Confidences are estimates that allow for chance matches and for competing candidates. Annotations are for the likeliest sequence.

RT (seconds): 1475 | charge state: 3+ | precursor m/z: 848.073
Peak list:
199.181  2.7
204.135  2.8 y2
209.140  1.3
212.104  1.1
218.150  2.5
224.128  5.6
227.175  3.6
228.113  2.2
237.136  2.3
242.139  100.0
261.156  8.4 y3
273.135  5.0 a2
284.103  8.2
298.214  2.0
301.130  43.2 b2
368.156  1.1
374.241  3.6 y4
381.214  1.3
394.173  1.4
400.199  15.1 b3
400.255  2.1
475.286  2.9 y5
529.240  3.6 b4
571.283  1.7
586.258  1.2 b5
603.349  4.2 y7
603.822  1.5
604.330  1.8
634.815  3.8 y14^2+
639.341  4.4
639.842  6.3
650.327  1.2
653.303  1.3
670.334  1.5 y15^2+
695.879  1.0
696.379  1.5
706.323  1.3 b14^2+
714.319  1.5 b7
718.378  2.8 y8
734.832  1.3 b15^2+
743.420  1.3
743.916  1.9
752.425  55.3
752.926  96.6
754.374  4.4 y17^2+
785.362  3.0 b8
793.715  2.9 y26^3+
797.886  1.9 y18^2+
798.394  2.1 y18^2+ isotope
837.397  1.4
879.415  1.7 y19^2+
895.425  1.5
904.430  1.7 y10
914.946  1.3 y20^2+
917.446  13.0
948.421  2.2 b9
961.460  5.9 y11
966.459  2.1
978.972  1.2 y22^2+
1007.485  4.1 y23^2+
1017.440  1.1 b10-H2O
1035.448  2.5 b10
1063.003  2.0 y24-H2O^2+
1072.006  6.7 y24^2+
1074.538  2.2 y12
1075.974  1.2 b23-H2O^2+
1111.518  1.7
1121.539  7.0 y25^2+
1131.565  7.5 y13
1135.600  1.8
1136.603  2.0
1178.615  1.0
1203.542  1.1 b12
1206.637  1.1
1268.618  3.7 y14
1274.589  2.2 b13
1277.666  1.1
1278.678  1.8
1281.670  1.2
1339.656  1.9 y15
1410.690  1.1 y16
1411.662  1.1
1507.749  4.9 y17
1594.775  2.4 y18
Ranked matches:
  YHVEGGAAYSPAAHGLGGEDGATLGGK, probability 99%
Modifications: none
Chemical formula: C110H164N32O38
Monoisotopic mass: 2541.1884 Da
Bonds covered: 22 of 26
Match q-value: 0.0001
Protein match: Lipoprotein (MXAN_6622, Q1CXY3)
Position in protein: 115-141
Species: Myxococcus xanthus
Residues whose order the peaks leave open: G6-A7, G18-E19, G21-A22, G26-K27

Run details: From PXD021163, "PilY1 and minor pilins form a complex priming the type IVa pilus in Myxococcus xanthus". Species: Myxococcus xanthus DK 1622. Cells lysed in 2% SLS at 95 °C, reduced (TCEP), alkylated (iodoacetamide), acetone precipitated, trypsin digested, C18 desalted; nanoLC C18 120 min gradient on Q Exactive Plus, data-dependent MS/MS, label-free quantification (iBAQ). Recorded for this sample: strain: DK1622 derivative. The digestion used trypsin.